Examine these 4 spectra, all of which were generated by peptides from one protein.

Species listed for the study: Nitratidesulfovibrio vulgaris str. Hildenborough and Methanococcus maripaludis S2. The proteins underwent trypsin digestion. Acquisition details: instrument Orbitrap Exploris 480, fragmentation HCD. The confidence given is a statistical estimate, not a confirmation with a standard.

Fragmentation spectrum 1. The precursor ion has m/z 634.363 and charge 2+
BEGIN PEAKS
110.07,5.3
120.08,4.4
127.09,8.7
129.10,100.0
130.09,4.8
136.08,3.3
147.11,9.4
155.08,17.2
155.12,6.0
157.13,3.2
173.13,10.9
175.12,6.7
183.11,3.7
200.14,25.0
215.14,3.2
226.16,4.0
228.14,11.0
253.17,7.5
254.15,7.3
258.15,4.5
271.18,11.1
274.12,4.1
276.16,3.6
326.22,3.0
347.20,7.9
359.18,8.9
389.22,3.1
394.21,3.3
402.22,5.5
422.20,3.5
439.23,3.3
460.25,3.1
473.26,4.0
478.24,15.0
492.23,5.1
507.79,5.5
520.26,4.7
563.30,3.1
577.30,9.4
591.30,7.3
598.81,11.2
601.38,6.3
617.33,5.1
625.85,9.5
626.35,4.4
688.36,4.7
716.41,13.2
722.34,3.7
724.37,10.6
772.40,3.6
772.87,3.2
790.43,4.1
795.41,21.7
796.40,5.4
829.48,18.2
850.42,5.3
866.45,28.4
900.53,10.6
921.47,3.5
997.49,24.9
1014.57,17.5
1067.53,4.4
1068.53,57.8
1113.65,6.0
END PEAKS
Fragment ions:
129.10 → y1-18
829.48 → y7
1014.57 → y9
155.08 → b2
716.41 → y6
900.53 → y8
625.85 → parent-17(2+)
147.11 → y1
127.09 → a2
254.15 → b3
601.38 → y5
1113.65 → y10
507.79 → y9(2+)
130.09 → y1-17
226.16 → a3
422.20 → b5-17
439.23 → b5
Possible identities:
- GPVNALDNALRK - very strong
Likely interfering peptide: AKAMAAFVMAEK (2+), giving b2 200.14, b3 271.18, y2 276.16, y3 347.20, b4 402.22, b5 473.26, y4 478.24, y5 577.30, y6 724.37, y7 795.41, y8 866.45, b9 921.47, y9 997.49, y10 1068.53

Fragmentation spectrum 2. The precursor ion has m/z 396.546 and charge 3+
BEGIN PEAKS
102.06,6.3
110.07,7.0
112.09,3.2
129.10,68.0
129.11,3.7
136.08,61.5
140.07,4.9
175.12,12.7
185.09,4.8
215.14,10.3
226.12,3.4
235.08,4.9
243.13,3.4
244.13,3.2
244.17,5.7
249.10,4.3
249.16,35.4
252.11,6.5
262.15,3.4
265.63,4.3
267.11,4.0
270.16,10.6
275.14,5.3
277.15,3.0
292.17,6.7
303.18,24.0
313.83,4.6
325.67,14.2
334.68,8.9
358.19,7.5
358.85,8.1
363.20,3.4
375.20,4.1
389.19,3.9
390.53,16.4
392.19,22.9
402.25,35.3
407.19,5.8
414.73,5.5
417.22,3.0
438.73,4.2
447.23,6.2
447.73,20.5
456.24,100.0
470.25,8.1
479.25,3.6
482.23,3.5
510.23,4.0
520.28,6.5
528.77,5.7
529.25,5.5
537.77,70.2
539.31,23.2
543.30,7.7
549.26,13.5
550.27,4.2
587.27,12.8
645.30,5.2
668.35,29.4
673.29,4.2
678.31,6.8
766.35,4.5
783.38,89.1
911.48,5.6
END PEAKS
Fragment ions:
456.24 → y7(2+)
783.38 → y6
537.77 → y8(2+)
136.08 → Y immonium
249.16 → a2
402.25 → y3
668.35 → y5
303.18 → y2
539.31 → y4
392.19 → y6(2+)
447.73 → y7-17(2+)
325.67 → y5-18(2+)
175.12 → y1
270.16 → y4(2+)
334.68 → y5(2+)
358.85 → y8(3+)
110.07 → H immonium
292.17 → internal YK
520.28 → b4
102.06 → E immonium
447.23 → y7-18(2+)
407.19 → internal YKD
528.77 → y8-18(2+)
911.48 → y7
529.25 → y8-17(2+)
766.35 → y6-17
249.10 → internal EH-18
267.11 → internal EH
129.11 → R immonium
112.09 → R-17 immonium
244.13 → internal KD
277.15 → b2
Possible identities:
- LYKDEHVQR - very strong

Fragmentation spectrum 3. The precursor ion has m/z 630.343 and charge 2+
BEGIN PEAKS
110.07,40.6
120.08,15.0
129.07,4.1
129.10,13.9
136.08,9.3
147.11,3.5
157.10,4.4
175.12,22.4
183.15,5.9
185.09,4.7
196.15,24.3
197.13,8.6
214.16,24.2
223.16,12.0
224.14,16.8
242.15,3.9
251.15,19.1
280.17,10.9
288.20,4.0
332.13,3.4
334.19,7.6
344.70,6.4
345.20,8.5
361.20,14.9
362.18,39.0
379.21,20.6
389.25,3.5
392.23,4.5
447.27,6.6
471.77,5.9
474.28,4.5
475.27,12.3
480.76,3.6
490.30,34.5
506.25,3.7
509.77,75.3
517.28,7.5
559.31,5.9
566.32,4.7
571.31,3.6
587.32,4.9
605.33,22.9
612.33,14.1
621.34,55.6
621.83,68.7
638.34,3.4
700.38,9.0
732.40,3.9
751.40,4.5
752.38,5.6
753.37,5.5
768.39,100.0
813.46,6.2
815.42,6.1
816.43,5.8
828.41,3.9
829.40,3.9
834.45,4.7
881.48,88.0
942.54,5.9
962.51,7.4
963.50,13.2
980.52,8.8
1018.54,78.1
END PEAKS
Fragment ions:
768.39 → y6
881.48 → y7
1018.54 → y8
509.77 → y8(2+)
621.83 → parent-17(2+)
621.34 → parent-18(2+)
110.07 → H immonium
362.18 → b3-17
490.30 → y4
214.16 → a2
605.33 → y5
175.12 → y1
379.21 → b3
251.15 → internal IH
224.14 → b2-18
361.20 → b3-18
475.27 → b4-17
223.16 → internal IH-28
136.08 → Y immonium
752.38 → b6-18
587.32 → y5-18
566.32 → y9(2+)
474.28 → b4-18
288.20 → y2
242.15 → b2
389.25 → y3
638.34 → b5-17
Possible identities:
- QIHLYDTTLR - very strong

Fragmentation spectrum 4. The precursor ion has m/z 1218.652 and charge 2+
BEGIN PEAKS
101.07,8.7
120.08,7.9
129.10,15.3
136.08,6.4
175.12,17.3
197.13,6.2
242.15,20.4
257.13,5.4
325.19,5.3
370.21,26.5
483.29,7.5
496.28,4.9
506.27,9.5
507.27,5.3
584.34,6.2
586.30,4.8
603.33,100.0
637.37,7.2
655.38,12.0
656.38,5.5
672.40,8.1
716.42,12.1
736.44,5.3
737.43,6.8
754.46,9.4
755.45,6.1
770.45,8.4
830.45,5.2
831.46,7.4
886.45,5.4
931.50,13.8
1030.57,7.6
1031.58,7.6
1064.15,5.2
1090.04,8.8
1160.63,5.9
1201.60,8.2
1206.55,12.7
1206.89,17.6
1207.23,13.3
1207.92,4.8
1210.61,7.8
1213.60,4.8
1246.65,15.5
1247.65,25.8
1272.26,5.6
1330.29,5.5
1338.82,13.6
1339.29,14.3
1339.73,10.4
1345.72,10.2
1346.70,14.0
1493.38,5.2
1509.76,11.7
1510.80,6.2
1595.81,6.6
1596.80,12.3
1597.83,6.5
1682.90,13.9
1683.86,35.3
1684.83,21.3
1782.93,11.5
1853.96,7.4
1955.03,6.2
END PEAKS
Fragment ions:
603.33 → y5
370.21 → b3
242.15 → b2
175.12 → y1
1246.65 → y11
931.50 → y8
716.42 → y6
655.38 → b6
1345.72 → y12
506.27 → y4
754.46 → b7
101.07 → Q immonium
120.08 → F immonium
1030.57 → y9
483.29 → b4
637.37 → b6-18
1595.81 → y14
136.08 → Y immonium
584.34 → b5
257.13 → internal QQ
325.19 → internal NLP
736.44 → b7-18
830.45 → y7
586.30 → y5-17
Possible identities:
- LQQLTAVSSYVSEVTNLPPFSR - very strong

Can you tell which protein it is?
Citramalate synthase (DVU_1914, Q72AS7, Nitratidesulfovibrio vulgaris).

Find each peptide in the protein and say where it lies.
QIHLYDTTLR (4-13), LQQLTAVSSYVSEVTNLPPFSR (269-290), GPVNALDNALRK (442-453), LYKDEHVQR (526-534).

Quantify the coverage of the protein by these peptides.
Coverage by residue: 53 of 538 (10%).